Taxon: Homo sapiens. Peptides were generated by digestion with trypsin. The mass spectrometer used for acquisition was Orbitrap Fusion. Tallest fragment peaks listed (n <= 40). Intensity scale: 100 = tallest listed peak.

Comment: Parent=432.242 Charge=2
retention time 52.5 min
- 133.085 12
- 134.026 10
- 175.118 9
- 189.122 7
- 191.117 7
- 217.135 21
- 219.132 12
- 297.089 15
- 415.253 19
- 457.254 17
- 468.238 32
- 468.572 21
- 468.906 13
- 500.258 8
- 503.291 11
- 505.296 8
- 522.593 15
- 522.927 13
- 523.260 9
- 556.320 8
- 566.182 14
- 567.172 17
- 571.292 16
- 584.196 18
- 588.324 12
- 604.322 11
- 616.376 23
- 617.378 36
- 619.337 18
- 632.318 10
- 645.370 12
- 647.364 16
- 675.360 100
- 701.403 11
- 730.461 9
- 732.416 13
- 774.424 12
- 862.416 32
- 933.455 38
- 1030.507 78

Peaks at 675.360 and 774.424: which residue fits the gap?
A residue mass of 99.068, that of valine (V), matches the observed gap of 99.064.

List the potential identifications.
AFKAWAVA
How sure: high
Runners-up: none close

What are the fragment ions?
189.122 y2 | 645.370 y6 | 604.322 b5 | 675.360 b6 | 774.424 b7 | 191.117 a2 | 647.364 a6